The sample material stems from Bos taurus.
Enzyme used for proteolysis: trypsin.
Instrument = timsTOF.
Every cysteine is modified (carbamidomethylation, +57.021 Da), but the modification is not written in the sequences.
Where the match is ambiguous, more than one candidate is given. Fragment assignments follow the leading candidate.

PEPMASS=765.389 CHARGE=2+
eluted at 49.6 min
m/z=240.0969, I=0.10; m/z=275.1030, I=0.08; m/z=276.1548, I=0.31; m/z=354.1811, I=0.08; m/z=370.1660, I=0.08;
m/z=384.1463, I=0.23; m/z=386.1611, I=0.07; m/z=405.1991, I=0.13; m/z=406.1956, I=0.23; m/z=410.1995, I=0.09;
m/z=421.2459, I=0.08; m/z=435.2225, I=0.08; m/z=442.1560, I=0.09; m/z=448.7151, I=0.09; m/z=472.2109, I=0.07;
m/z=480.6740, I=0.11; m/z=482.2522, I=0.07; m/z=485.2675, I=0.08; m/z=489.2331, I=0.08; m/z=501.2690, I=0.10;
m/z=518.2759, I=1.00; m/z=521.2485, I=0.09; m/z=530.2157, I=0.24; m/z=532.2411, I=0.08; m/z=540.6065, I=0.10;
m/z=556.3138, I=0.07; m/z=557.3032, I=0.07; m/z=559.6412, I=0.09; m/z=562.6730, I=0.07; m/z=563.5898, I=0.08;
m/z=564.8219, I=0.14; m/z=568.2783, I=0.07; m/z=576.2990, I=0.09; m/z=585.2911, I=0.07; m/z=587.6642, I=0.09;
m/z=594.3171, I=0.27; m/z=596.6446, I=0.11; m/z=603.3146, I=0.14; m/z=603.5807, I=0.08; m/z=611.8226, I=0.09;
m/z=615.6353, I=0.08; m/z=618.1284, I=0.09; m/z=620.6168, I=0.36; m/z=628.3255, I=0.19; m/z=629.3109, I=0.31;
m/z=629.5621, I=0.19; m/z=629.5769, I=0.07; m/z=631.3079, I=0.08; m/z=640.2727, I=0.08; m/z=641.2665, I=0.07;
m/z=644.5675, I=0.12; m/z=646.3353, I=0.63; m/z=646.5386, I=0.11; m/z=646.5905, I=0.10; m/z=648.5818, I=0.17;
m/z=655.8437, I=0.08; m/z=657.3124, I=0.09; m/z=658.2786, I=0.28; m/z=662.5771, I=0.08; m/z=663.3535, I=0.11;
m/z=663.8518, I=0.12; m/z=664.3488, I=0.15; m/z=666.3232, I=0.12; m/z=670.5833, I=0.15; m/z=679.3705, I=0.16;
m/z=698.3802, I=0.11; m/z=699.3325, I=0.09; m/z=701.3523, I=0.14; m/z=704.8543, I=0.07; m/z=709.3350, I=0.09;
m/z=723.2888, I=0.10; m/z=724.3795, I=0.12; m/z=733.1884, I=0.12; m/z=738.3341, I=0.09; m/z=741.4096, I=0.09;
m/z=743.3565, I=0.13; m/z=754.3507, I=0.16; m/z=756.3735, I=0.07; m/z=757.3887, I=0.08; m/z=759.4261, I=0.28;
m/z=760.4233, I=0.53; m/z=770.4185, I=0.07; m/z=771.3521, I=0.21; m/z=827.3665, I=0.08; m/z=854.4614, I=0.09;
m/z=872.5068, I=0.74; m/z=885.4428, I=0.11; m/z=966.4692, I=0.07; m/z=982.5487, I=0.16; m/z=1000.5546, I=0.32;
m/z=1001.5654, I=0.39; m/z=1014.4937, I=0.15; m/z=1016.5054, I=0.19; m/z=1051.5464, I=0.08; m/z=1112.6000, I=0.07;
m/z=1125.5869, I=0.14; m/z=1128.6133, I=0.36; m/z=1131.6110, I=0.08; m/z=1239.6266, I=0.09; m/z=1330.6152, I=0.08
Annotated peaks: {"y2": 276.1548, "y3": 405.1991, "y4": 518.2759, "y5": 646.3353, "y6": 759.4261, "y7": 872.5068, "y8": 1000.5546, "y9": 1128.6133, "y9^2+": 564.8219, "b5": 530.2157, "b6": 658.2786, "b7": 771.3521, "b10": 1125.5869, "y5-18": 628.3255, "y5-17": 629.3109, "y6-18": 741.4096, "y8-18": 982.5487, "y9-17^2+": 556.3138, "y11-18^2+": 663.3535, "y11-17^2+": 663.8518, "b4-18": 384.1463, "b6-18": 640.2727, "b7-17": 754.3507, "int(SQQQ)": 472.2109, "y11-17^2+ isotope": 664.3488, "y8 isotope": 1001.5654}
Likeliest peptide: DASQQQLLQLEEK
Chance of being right: 0.99
Other possibilities: none in contention
Modifications: none | Intensity explained: 46% | Bond coverage: 8 of 12 | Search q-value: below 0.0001 | Protein's organism: Bos taurus | Observed mass: 1528.763 Da